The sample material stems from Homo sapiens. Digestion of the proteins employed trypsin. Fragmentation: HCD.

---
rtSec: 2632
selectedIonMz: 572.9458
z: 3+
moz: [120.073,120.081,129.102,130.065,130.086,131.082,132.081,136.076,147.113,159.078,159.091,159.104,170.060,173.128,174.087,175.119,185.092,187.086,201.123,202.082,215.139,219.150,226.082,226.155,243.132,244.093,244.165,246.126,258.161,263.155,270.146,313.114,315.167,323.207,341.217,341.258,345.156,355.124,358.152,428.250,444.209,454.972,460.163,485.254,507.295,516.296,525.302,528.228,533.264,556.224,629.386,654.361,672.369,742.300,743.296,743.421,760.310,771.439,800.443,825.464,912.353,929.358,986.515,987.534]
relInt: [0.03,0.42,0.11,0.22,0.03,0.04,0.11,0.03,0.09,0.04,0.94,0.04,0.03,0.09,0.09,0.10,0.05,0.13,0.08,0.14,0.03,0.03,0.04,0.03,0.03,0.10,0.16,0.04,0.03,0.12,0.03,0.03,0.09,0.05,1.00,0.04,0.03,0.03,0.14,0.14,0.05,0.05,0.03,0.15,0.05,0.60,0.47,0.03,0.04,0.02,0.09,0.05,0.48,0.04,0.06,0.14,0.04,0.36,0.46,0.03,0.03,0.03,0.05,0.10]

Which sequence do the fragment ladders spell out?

Charge 3+ and m/z 572.9458 put the neutral mass of the precursor at 1715.816 Da.

In the y series, reading runs from the C-terminus and begins at water plus a proton (19.018):
y1 147.113: +128.095 = K
y2 244.165: +97.052 = P
y3 341.217: +97.052 = P
y4 428.250: +87.033 = S
y5 525.302: +97.052 = P
y6 672.369: +147.067 = F
y7 771.439: +99.070 = V
Delta (MH+ - last y): 945.38 = an unassigned stretch

Beginning at a proton (1.007), read the b ions from the N-terminus:
b2 202.082: +201.075 = a gap (could be N + S, in either order)
b3 315.167: +113.085 = L/I
b4 444.209: +129.042 = E
b? 760.310: +316.101 = an unassigned stretch

Joining the ladders at b 760.310 and y 771.439: 186.08 = W

The steps fix <201.075>LE<316.101>WVFPSPPK, where a mass stands for residues that they leave open. L is written for L/I.

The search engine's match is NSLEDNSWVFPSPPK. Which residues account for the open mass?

201.075 = NS (calculated 201.075)
316.101 = DNS (calculated 316.102)
Calculated mass 1715.816 Da; observed 1715.816 Da.

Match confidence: 0.99
Fragment annotation: 341.217 y3, 159.091 imm. W, 672.369 y6, 525.302 y5, 120.081 imm. F, 771.439 y7, 244.165 y2, 428.250 y4, 202.082 b2, 263.155 y5^2, 129.102 y1-18, 147.113 y1, 315.167 b3, 174.087 a2, 173.128 internal SL-28, 201.123 internal SL, 185.092 internal PS, 507.295 y5-18, 444.209 b4, 654.361 y6-18, 323.207 y3-18, 742.300 b7-18, 760.310 b7, 929.358 b8-17, 243.132 internal LE, 130.086 y1-17, 215.139 internal LE-28, 226.155 y2-18